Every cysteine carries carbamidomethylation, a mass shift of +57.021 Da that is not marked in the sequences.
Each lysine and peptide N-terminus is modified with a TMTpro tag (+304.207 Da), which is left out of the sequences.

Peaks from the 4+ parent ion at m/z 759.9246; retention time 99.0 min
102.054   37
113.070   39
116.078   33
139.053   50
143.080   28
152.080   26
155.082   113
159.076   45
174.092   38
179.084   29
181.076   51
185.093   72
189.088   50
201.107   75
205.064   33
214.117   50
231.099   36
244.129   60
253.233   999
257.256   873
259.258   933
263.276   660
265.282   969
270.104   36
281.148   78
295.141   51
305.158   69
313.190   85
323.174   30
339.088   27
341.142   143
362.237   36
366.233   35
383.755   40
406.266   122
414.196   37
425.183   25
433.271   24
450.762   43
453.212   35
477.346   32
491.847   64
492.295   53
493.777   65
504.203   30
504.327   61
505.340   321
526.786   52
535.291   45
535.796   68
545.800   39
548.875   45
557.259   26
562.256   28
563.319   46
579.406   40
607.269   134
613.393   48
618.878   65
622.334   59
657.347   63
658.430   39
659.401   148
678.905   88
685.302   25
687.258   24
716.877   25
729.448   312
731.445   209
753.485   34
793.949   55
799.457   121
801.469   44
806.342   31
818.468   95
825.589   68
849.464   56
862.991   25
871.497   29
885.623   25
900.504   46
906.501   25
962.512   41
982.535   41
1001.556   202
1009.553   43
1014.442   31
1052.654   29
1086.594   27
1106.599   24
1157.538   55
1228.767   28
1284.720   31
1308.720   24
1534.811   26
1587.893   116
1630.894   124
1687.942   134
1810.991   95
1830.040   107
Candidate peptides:
- TVPGASTTSTAATETMENVKK | 0.99
Molecular formula: C111[13C]21H225N27[15N]6O44S; Error: +2.1 ppm; Explained intensity: 20%; Observed mass: 3035.669 Da
Assignments: b2 (505.34) | y7^2 (729.45) | b8-18 (1001.56) | b4 (659.40) | y9 (1687.94) | b1 (406.27) | b6-18 (799.46) | y11 (1830.04) | y6^2 (678.91) | y3^2 (491.85) | y8^2 (793.95) | y5^2 (613.39) | b7-18 (900.50) | y9^3 (563.32) | y4^2 (548.88) | y13^2 (1009.55) | E immonium (102.05) | y10-17^2 (871.50) | y11-18^2 (906.50) | b9 (1106.60)

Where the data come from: The sample material stems from Cricetulus griseus. Conditions of this sample: run type: fraction series; strain: CHO-K1 GS; material: cells; extract: tryptic peptides, high pH reversed-phase fraction; fraction: fraction 3. Protease used: trypsin. MS used: timsTOF Pro.